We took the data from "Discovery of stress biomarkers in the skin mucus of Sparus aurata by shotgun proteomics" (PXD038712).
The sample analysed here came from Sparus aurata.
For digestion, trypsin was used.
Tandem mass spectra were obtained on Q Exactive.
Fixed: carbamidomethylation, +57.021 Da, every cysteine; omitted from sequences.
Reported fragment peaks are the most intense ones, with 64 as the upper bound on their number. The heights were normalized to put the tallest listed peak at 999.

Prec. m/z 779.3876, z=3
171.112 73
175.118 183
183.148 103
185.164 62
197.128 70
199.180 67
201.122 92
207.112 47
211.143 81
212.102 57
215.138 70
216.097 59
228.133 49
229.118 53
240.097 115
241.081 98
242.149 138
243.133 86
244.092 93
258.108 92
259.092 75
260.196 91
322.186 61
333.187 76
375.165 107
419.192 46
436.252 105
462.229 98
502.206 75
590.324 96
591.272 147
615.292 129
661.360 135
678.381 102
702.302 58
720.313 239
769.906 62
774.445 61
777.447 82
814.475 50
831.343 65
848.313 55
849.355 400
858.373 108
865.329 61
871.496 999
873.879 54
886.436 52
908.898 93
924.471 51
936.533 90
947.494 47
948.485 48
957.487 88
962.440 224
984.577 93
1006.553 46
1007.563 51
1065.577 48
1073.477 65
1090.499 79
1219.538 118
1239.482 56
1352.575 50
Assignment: SSTMNSQEPYNILPLASSQIR
P(correct): 0.90
Modified residues: none | Theoretical neutral mass: 2335.1478 Da | Intensity explained: 32% | Cleavages seen: 8 of 20 | Protein: Conserved oligomeric Golgi complex subunit 1 (COG1, A0A671UI04) | Neutral mass: 2335.141 Da | Order not fixed by the main ion series: S1-E8, P9-N11, S17-I20
What each peak is:
y(1): 175.118
y(5): 590.324
y(6): 661.360
y(7): 774.445
y(8): 871.496
y(8)++: 436.252
y(9): 984.577
b(8): 865.329
b(11): 1239.482
b(12): 1352.575
b(3)-H2O: 258.108
b(8)-NH3: 848.313
int PYN: 375.165